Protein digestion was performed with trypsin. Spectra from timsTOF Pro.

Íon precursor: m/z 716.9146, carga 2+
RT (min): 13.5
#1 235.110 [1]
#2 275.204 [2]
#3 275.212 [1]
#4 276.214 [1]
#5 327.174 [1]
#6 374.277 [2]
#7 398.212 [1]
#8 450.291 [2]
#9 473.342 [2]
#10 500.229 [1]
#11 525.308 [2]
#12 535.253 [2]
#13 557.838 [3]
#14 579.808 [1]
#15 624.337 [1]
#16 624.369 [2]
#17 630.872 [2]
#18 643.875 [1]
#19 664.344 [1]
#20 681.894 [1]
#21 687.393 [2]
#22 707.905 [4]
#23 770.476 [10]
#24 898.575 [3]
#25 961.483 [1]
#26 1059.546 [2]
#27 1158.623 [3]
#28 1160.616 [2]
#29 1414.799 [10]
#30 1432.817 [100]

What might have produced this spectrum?
ATFSQKPAEVVKK
Confidence in the match: confident, 99%

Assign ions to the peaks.
| m/z | ion |
|---|---|
| 275.20 | y2 |
| 374.28 | y3 |
| 473.34 | y4 |
| 535.25 | b5 |
| 579.81 | b11++ |
| 630.87 | y11++ |
| 707.91 | precursor-H2O++ |
| 770.48 | y7 |
| 898.58 | y8 |
| 1059.55 | b10 |
| 1158.62 | b11 |
| 1432.82 | precursor |

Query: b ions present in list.
b5, b10 and b11.